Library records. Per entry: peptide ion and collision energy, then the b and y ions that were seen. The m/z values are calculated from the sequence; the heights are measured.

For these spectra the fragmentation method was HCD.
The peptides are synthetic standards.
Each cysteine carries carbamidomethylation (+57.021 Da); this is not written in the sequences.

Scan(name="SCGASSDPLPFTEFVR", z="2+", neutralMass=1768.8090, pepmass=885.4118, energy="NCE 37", Mz=np.array([175.119,248.070,274.187,305.091,376.129,421.256,463.161,550.298,651.346,665.220,798.414,875.356,895.467,1008.551,1105.604,1220.631,1307.663,1394.695,1465.732,1522.754]), relInt=np.array([12.2,13.5,2.6,29.2,8.1,8.4,1.7,3.4,6.4,0.9,4.2,0.9,47.8,4.2,100.0,4.9,6.0,8.6,1.4,5.2]), assignment=["y(1)","b(2)","y(2)","b(3)","b(4)","y(3)","b(5)","y(4)","y(5)","b(7)","y(6)","b(9)","y(7)","y(8)","y(9)","y(10)","y(11)","y(12)","y(13)","y(14)"])

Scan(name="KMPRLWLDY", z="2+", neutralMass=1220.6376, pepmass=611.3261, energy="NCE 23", Mz=np.array([182.081,260.143,297.108,406.734,410.192,463.276,481.758,513.297,520.789,547.279,596.271,626.381,709.356,812.460,865.457,925.544,962.509,1040.571,1093.550]), relInt=np.array([9.7,22.2,13.9,1.4,4.6,21.0,5.5,2.1,78.2,3.3,1.7,4.3,0.6,7.5,1.1,12.6,100.0,6.2,28.0]), assignment=["y(1)","b(2)","y(2)","b(6)(2+)","y(3)","b(7)(2+)","y(7)(2+)","b(4)","b(8)(2+)","y(8)(2+)","y(4)","b(5)","y(5)","b(6)","y(6)","b(7)","y(7)","b(8)","y(8)"])

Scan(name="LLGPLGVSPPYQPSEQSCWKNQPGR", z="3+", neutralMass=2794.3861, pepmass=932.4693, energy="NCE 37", Mz=np.array([175.119,227.175,232.140,284.197,329.193,381.250,457.252,551.355,571.295,650.424,699.390,787.362,885.469,981.450,1029.976,1045.500,1132.532,1260.590,1389.633,1476.665,1573.718,1701.776,1864.839,1961.892]), relInt=np.array([23.6,14.7,5.5,14.3,88.7,15.6,20.0,6.7,48.9,4.5,29.4,27.6,21.0,10.2,52.1,14.9,23.6,18.8,9.1,13.0,100.0,4.9,4.2,4.3]), assignment=["y(1)","b(2)","y(2)","b(3)","y(3)","b(4)","y(4)","b(6)","y(5)","b(7)","y(6)","y(13)(2+)","y(7)","y(16)(2+)","y(17)(2+)","y(8)","y(9)","y(10)","y(11)","y(12)","y(13)","y(14)","y(15)","y(16)"])

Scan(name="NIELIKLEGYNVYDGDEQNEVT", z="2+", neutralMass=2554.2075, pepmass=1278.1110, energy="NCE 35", Mz=np.array([120.066,219.134,228.134,357.177,470.261,583.345,711.440,824.524,953.567,1010.588,1386.763,1664.853]), relInt=np.array([2.9,2.5,75.8,100.0,72.8,13.0,3.7,14.0,9.4,2.5,3.1,2.3]), assignment=["y(1)","y(2)","b(2)","b(3)","b(4)","b(5)","b(6)","b(7)","b(8)","b(9)","b(12)","b(14)"])